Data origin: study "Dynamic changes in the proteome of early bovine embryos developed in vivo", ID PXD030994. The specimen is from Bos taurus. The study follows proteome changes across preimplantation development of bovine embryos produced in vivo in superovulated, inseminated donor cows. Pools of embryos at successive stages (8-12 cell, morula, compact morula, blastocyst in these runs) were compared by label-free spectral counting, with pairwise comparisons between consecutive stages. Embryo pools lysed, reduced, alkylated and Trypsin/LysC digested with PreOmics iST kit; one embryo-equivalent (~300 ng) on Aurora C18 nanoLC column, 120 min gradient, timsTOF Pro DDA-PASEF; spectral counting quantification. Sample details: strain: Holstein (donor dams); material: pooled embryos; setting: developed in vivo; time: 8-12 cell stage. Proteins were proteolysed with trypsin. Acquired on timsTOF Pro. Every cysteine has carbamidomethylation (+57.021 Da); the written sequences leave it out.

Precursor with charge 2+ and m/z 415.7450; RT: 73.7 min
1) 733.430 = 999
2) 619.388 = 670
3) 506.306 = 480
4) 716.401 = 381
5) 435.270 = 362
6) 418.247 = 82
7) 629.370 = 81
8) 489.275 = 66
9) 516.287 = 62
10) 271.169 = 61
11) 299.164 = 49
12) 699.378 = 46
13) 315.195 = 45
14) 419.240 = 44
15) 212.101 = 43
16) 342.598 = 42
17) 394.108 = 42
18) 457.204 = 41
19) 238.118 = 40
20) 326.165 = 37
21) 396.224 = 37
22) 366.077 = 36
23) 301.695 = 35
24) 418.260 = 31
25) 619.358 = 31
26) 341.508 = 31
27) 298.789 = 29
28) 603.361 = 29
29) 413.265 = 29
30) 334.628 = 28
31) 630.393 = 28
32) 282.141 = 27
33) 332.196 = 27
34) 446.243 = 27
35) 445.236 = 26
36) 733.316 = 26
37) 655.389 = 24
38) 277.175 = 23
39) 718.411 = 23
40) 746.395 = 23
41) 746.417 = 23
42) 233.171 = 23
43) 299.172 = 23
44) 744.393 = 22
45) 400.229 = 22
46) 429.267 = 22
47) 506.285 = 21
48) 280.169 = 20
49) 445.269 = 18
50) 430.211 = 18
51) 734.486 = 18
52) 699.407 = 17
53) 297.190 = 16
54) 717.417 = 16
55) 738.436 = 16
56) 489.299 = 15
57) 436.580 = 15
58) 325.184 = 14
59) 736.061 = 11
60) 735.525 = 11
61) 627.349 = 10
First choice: PNLAFIR, probability 0.90
Molecular formula: C39H63N11O9; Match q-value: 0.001; Neutral mass: 829.475 Da; Specificity: one end was not made by the enzyme
Matched peaks: 212.101 [b2+] | 297.190 [a3+] | 299.172 [int NLA] | 325.184 [b3+] | 332.196 [int LAF] | 396.224 [b4+] | 418.247 [y3-NH3+] | 435.270 [y3+] | 489.275 [y4-NH3+] | 506.306 [y4+] | 619.388 [y5+] | 716.401 [y6-NH3+] | 733.430 [y6+]